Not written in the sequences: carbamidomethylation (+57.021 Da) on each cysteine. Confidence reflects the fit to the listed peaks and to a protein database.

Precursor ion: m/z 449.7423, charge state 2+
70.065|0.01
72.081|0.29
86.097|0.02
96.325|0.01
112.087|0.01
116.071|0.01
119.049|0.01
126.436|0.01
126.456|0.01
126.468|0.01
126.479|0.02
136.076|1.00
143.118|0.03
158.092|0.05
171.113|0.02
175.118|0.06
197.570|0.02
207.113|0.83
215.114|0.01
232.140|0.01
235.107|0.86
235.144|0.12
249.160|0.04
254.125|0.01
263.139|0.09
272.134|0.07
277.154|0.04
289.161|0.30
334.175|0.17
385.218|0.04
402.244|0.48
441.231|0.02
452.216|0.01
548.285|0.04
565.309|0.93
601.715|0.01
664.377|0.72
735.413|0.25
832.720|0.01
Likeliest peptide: YAVYIGGR
Confidence: secure, 99%
Mods: none
Formula: C42H63N11O11
Error: -0.9 ppm
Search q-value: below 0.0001
Species: Sordaria macrospora
Precursor neutral mass: 897.470 Da
Identified fragments:
  175.12 y1
  232.14 y2
  289.16 y3
  402.24 y4
  565.31 y5
  664.38 y6
  735.41 y7
  235.11 b2
  334.18 b3
  158.09 y1-NH3
  215.11 y2-NH3
  272.13 y3-NH3
  385.22 y4-NH3
  548.29 y5-NH3
  207.11 a2
  441.23 parent-NH3++
  143.12 int. AV-CO
  171.11 int. AV
  235.14 int. VY-CO
  249.16 int. YI-CO
  263.14 int. VY
  277.15 int. YI
  72.08 Imm-V
  86.10 Imm-L/I
  112.09 Imm-R-NH3
  136.08 Imm-Y

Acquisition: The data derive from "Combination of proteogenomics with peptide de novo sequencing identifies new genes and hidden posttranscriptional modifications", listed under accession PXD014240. Species of origin: Sordaria macrospora. Recorded for this sample: strain: R19027 (wild type); genotype: wild type; genome: PRJNA391581; material: mycelium; time: 7 days; medium: BMM liquid medium; method: trypsin digestion, pH 8. Protein cleavage by trypsin.